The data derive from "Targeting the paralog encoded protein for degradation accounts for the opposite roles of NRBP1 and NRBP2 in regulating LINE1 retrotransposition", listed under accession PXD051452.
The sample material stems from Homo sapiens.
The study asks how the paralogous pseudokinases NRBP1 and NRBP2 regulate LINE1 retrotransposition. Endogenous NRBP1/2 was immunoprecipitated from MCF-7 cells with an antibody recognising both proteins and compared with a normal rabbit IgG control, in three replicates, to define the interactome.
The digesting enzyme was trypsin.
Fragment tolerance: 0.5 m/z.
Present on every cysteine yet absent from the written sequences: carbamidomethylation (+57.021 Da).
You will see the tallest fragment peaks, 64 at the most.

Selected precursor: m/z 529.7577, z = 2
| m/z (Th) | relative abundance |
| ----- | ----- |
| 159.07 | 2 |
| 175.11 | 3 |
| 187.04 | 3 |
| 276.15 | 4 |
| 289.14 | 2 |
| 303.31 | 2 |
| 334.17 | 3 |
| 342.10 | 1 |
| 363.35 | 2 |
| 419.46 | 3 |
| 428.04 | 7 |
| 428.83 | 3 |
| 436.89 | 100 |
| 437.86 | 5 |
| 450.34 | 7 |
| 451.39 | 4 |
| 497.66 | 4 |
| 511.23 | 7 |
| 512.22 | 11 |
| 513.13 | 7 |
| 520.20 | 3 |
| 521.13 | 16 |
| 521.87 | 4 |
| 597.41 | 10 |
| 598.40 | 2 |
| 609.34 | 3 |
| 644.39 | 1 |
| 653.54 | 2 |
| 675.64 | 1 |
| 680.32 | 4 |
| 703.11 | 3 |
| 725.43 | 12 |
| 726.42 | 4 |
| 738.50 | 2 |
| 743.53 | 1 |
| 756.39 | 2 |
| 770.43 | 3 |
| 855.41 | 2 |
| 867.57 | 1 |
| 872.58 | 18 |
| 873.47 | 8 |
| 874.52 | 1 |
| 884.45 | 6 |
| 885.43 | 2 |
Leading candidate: SVFQM(ox)FQR
Conf.: almost certain
Could also be: none close
PTMs: oxidation on M5; Chemical formula: C47H71N13O13S; Mass error: -0.6 ppm; Bonds covered: 6 of 7; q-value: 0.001; Source protein: E3 ubiquitin-protein ligase RNF168 (RNF168, Q8IYW5); Observed mass: 1057.501 Da; Order not fixed by the main ion series: S1-V2
Annotated peaks: [(175.11, "y1"), (187.04, "b2"), (303.31, "y2"), (334.17, "b3"), (436.89, "y6++"), (450.34, "y3"), (521.13, "parent-H2O++"), (597.41, "y4"), (598.40, "y4 13C"), (609.34, "b5"), (725.43, "y5"), (726.42, "y5 13C"), (738.50, "b6-H2O"), (756.39, "b6"), (872.58, "y6"), (873.47, "y6 13C"), (884.45, "b7"), (885.43, "b7 13C")]